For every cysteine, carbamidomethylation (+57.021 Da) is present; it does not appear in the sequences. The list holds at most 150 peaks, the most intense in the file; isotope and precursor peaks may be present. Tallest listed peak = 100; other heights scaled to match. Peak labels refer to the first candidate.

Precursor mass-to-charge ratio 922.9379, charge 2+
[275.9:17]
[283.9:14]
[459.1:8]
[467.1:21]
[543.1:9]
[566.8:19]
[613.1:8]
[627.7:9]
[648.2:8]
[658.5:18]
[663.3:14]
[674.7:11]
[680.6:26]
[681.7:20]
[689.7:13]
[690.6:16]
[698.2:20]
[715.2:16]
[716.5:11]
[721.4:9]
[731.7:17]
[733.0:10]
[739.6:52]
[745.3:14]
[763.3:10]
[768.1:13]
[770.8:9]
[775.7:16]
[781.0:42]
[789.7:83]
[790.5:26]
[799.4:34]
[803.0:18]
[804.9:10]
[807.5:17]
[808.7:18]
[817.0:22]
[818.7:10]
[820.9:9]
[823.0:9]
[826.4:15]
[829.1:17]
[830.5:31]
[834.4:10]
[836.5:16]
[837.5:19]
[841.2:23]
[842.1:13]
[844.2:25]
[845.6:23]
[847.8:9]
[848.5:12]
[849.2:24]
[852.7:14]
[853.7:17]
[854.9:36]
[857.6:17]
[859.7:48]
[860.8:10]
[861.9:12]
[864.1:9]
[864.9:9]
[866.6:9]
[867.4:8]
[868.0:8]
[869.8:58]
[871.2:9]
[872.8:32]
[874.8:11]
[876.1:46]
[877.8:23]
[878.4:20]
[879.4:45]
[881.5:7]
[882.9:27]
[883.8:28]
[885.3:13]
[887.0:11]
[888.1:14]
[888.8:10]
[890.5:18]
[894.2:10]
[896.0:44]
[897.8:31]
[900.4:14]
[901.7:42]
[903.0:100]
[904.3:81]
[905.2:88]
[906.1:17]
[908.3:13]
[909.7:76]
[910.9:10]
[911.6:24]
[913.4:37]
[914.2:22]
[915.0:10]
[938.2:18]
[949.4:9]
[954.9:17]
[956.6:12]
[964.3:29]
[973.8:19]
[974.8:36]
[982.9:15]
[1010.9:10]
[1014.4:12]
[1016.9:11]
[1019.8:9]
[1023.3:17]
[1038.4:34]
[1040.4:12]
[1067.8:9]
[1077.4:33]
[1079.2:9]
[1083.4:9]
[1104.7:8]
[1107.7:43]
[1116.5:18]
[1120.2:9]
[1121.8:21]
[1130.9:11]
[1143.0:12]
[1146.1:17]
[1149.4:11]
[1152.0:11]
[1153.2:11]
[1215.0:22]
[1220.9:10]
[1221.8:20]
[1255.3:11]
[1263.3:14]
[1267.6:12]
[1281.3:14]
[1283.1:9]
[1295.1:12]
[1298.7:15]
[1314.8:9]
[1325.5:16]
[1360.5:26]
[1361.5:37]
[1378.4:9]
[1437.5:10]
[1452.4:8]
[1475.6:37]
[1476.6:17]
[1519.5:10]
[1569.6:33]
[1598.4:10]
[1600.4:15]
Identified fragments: y2 (275.9), b5-H2O (467.1), y6 (721.4), b9 (881.5), y8 (964.3), y9 (1077.4), y12 (1360.5), y13 (1475.6), y13 iso1 (1476.6), b15 (1569.6)
Ranking:
1. QAAVDPSVLNECGLDEK (90%)
Modifications: only the fixed ones | Chemical formula: C76H125N21O30S | Theoretical neutral mass: 1843.8622 Da | Mass error: -0.5 ppm | Bonds covered: 6 of 16 | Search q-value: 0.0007 | Measured neutral mass: 1843.861 Da

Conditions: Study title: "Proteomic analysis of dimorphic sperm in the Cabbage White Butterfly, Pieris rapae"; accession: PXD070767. Sample source (organism): Pieris rapae rapae. Sample conditions: health: wild-caught adult male. The sample was digested using trypsin. The fragmentation method was CID, and the measurements were made on Orbitrap Fusion Lumos. Fragment tolerance: 0.5 m/z.